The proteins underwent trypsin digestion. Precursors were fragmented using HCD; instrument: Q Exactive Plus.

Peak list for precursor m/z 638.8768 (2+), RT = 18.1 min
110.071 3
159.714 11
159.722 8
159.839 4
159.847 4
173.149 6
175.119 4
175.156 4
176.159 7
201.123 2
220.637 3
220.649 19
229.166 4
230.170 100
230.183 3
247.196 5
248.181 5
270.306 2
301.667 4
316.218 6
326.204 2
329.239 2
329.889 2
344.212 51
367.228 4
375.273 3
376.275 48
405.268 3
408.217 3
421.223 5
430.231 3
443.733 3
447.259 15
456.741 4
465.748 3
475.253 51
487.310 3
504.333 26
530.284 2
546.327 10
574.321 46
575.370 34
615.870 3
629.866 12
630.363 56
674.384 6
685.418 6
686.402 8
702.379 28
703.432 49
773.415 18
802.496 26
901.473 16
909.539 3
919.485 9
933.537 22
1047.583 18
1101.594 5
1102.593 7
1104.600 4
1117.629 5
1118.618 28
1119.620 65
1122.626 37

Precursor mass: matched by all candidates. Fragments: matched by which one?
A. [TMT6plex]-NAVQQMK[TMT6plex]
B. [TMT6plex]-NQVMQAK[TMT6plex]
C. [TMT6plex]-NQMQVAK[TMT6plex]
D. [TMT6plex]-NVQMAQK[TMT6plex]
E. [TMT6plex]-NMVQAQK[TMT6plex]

[TMT6plex]-NMVQAQK[TMT6plex], option E.

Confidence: almost certain
Fragment ions: 230.17 is tag ion, 316.22 is a1, 344.21 is b1, 376.28 is y1, 447.26 is a2, 475.25 is b2, 487.31 is y2-NH3, 504.33 is y2, 546.33 is a3, 574.32 is b3, 575.37 is y3, 629.87 is precursor-H2O(2+), 630.36 is precursor-NH3(2+), 674.38 is a4, 685.42 is y4-H2O, 686.40 is y4-NH3, 702.38 is b4, 703.43 is y4, 773.42 is b5, 802.50 is y5, 901.47 is b6, 933.54 is y6